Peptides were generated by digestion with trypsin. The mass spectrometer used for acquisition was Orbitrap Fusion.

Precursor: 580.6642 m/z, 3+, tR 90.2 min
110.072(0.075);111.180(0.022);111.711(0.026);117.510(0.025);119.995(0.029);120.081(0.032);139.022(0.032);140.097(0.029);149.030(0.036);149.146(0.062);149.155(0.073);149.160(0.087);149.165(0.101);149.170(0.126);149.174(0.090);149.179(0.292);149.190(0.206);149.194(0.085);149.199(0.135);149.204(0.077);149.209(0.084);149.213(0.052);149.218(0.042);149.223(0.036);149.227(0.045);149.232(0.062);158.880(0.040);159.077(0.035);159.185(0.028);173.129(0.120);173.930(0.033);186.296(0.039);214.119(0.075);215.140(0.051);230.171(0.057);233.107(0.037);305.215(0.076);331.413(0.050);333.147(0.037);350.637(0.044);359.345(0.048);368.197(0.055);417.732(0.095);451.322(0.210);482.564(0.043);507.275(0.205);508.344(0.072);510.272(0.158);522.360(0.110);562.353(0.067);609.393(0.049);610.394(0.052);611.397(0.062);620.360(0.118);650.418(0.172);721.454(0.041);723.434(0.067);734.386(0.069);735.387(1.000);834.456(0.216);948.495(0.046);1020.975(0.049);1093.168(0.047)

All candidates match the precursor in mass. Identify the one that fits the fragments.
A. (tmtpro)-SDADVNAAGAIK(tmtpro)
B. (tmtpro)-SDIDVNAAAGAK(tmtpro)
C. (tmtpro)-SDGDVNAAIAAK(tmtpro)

Selected: B, (tmtpro)-SDIDVNAAAGAK(tmtpro). Matched b and y ion counts: 2 for A, 9 for B and 3 for C.

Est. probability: 0.99
Identified fragments: 214.119 is int(AAA); 305.215 is tag ion; 451.322 is y1; 507.275 is b2; 522.360 is y2; 562.353 is y3-NH3; 620.360 is b3; 650.418 is y4; 721.454 is y5; 735.387 is b4; 834.456 is b5; 948.495 is b6